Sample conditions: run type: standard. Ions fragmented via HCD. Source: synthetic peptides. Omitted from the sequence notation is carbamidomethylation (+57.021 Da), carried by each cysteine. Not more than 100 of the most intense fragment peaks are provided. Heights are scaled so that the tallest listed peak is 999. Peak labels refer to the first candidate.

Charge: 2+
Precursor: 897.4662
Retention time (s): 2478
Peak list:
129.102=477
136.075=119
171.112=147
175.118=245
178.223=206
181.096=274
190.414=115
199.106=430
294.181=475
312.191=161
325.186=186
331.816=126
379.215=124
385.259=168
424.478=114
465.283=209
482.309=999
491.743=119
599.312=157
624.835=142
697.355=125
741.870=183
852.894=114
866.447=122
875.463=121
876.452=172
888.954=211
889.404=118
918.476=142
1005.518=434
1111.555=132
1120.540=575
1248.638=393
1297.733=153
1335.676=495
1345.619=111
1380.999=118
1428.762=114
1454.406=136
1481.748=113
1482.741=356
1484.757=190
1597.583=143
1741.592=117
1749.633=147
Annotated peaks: 136.075 = Imm-Y | 171.112 = a(2) | 175.118 = y(1) | 181.096 = b(2)-H2O | 199.106 = b(2) | 294.181 = b(3)-H2O | 312.191 = b(3) | 385.259 = y(3) | 465.283 = y(4)-NH3 | 482.309 = y(4) | 624.835 = y(10)++ | 741.870 = y(12)++ | 876.452 = b(8) | 888.954 = p-NH3++ | 918.476 = y(7) | 1005.518 = y(8) | 1120.540 = y(9) | 1248.638 = y(10) | 1335.676 = y(11) | 1482.741 = y(12)
Suggested sequence: PTIFSKDSCYLPPLR
Estimated confidence: 99%
Molecular formula: C82H128N20O23S; Calculated mass: 1792.9182 Da; Backbone bonds with an ion: 10 of 14; Neutral mass: 1792.918 Da